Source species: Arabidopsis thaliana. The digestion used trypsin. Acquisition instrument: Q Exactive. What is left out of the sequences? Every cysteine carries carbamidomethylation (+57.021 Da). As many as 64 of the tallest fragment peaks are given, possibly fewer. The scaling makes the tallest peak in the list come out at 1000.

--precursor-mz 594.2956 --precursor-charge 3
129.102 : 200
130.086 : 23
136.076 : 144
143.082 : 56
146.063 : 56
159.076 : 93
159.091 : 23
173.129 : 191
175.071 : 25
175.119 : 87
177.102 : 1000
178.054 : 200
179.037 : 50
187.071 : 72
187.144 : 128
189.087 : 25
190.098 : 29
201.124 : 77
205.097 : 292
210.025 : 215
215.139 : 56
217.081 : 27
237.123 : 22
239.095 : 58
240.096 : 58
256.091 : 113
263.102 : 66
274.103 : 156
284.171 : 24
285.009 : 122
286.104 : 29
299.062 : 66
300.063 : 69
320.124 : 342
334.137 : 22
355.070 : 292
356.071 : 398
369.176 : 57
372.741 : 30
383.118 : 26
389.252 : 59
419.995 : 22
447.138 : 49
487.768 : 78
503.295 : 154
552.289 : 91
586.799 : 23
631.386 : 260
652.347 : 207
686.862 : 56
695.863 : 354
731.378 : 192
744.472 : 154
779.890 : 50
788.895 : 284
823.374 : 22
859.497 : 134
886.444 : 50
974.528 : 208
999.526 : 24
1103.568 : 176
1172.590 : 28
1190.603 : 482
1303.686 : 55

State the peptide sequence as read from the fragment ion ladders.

Given a precursor m/z of 594.2956 and a charge of 3+, the neutral mass equals 1779.865 Da.

Series: y; read from: C-terminus; start: water plus a proton (19.018):
y1 175.119: +156.101 = R
y3 389.252: +214.133 = a mass that would fit L/I + T
y4 503.295: +114.043 = N
y5 631.386: +128.091 = K
y6 744.472: +113.086 = L/I
y7 859.497: +115.025 = D
y8 974.528: +115.031 = D
y9 1103.568: +129.040 = E
y10 1190.603: +87.035 = S
y11 1303.686: +113.083 = L/I
The gap from the last y ion to the whole peptide (MH+) is 477.19, which corresponds to residues left unassigned

Stepping through the b ions from the N-terminus, beginning from a proton (1.007):
b2 205.097: +204.090 = a mass that would fit F + G
b3 320.124: +115.027 = D

Given the precursor mass, the b ion at 320.124 and the y ion at 1303.686 break bonds that are 158.07 apart: a mass that would fit A + S, or G + T

These steps get as far as (204.090 Da)D(158.07 Da)LSEDDLKN(214.133 Da)R, leaving the gaps open. Any L could be I.

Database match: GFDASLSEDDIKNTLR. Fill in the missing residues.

204.090 = GF (calculated 204.090)
158.07 = AS (calculated 158.069)
214.133 = TL (calculated 214.132)
Calculated mass 1779.864 Da; observed 1779.865 Da.

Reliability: high, 99%
Peak identities: 159.076 is internal AS; 173.129 is internal SL-CO; 175.119 is y1; 177.102 is a2; 187.071 is internal DA; 187.144 is internal TL-CO; 189.087 is internal SE-CO; 201.124 is internal SL; 205.097 is b2; 215.139 is internal TL; 217.081 is internal SE; 256.091 is internal DAS-H2O; 263.102 is internal FD; 274.103 is internal DAS; 320.124 is b3; 334.137 is internal FDA; 372.741 is y6++; 389.252 is y3; 447.138 is internal SEDD; 487.768 is y8++; 503.295 is y4; 552.289 is y9++; 586.799 is y10-H2O++; 631.386 is y5; 652.347 is y11++; 686.862 is y12-H2O++; 695.863 is y12++; 731.378 is y13++; 744.472 is y6; 779.890 is y14-H2O++; 788.895 is y14++; 859.497 is y7; 974.528 is y8; 1103.568 is y9; 1172.590 is y10-H2O; 1190.603 is y10; 1303.686 is y11